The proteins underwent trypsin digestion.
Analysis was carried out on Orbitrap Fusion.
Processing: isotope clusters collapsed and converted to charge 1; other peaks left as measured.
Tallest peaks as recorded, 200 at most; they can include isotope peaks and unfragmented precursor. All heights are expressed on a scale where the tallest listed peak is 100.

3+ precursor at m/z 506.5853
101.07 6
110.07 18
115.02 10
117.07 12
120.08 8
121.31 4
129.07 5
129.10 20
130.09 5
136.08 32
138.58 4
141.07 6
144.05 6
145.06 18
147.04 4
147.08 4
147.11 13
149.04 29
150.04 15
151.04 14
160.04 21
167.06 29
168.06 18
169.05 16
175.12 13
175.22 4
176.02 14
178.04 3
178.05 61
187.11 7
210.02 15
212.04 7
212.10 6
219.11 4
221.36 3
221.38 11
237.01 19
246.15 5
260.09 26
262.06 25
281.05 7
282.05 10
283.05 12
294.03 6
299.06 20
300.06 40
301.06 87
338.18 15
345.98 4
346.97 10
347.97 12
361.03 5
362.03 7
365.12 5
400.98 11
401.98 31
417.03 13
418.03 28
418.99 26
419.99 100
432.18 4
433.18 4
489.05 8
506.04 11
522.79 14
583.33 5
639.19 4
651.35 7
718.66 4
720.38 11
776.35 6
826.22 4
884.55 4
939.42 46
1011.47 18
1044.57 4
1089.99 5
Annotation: y1 +R at 175.12; y2 +A at 246.15; y5 +SHL at 583.33; y6 +H at 720.38; y9 +PNL at 1044.57; y9 2+ at 522.79; b2 +SG at 145.06; b3 +D at 260.09; a2 at 117.07; Imm-H at 110.07
Peptide candidates:
* SGDVDPNLHSHLAR | 0.90
Modifications: none | Chemical formula: C63H100N22O22 | Monoisotopic mass: 1516.7383 Da | Precursor neutral mass: 1516.734 Da | Stretches of unproven order: S1-G2, V4-D5, P6-L8, S10-L12